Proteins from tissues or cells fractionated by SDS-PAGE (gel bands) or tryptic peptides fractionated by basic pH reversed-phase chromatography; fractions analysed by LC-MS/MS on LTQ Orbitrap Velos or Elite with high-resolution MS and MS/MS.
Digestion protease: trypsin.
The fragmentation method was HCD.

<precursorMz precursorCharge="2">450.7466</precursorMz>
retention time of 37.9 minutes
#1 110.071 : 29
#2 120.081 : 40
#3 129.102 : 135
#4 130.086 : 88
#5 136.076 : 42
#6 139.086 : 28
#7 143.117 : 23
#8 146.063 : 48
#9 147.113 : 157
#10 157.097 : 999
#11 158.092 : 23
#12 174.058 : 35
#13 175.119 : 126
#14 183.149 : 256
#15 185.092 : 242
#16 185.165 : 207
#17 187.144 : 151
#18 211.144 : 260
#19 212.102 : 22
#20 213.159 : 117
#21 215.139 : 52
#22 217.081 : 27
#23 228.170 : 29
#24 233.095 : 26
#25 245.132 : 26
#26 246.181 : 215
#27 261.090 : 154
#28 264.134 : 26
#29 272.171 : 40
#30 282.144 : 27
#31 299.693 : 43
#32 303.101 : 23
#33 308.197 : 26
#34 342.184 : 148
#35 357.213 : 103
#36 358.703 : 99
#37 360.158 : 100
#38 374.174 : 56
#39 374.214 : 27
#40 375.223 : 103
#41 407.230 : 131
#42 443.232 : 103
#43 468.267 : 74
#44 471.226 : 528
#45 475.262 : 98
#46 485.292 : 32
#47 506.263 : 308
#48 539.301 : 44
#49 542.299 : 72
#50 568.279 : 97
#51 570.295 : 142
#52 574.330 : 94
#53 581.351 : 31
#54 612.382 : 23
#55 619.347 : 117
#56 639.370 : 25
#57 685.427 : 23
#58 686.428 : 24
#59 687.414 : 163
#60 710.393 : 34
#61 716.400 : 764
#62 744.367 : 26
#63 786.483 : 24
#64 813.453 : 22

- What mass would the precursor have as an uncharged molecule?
  The neutral mass is 899.479 Da, from (m/z − 1.00728) × 2.

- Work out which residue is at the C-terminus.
  Lysine, written K.

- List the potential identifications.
  SPPIMEVK
Match probability: 0.99

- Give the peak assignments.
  {"a_2": 157.097, "y_6": 716.400, "internal-PIME": 471.226, "y_4": 506.263, "internal-PI": 211.144, "internal-PI-CO": 183.149, "b_2": 185.092, "y_2": 246.181, "y_1": 147.113, "internal-ME": 261.090, "internal-PIM": 342.184, "internal-PIMEV": 570.295, "y_1-H2O": 129.102, "y_7++": 407.230, "y_5": 619.347, "y_3-H2O": 357.213, "y_3": 375.223, "internal-MEV": 360.158, "y_6++": 358.703, "internal-PPIME": 568.279, "y_1-NH3": 130.086, "internal-IME": 374.174, "y_2-H2O": 228.170, "b_3": 282.144, "b_3-H2O": 264.134, "internal-PPI": 308.197, "internal-IM": 245.132, "internal-ME-CO": 233.095, "y_7": 813.453}

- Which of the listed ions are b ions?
  b2 and b3.

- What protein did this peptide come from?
  MYCBP-associated protein (MYCBPAP, Q8TBZ2), residues 849 to 856.